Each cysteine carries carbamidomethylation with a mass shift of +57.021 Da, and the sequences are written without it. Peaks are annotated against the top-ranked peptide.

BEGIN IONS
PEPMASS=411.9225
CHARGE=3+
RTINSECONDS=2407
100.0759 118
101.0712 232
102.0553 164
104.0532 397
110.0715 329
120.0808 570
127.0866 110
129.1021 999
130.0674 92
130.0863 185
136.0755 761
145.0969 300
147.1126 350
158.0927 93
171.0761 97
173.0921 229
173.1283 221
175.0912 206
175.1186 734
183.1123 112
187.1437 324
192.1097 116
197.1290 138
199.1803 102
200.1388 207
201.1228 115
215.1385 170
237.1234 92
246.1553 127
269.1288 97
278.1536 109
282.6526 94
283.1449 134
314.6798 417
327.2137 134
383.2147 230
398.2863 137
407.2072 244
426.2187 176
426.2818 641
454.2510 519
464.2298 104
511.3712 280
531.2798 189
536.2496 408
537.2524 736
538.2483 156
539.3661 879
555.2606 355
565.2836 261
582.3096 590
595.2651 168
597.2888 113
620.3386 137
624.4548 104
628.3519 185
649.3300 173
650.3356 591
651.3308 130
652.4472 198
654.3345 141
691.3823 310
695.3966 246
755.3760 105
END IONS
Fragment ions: {"539.3661": "b5", "175.1186": "y1", "426.2818": "b4", "582.3096": "y5", "454.2510": "y4", "110.0715": "immonium H", "511.3712": "a5", "565.2836": "y5-17", "695.3966": "y6", "101.0712": "immonium Q", "383.2147": "y3", "652.4472": "b6", "398.2863": "a4", "327.2137": "b3", "283.1449": "y5-17(2+)", "246.1553": "y2", "192.1097": "y3(2+)", "624.4548": "a6", "158.0927": "y1-17"}
Best candidate: RAVVIIQAHAR
P(correct): 99%
Explained intensity: 35% | Bonds covered: 8 of 10 | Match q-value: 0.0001 | From protein: Unconventional myosin-VIIb (Myo7b, Q99MZ6) | Observed mass: 1232.746 Da | Order taken from the database: R1-V3

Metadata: Sample species: Mus musculus. Conditions of this sample: genotype: wild type; material: intestine; extract: integral membrane fraction (carbonate-extracted); time: adult. Digestion protease: trypsin.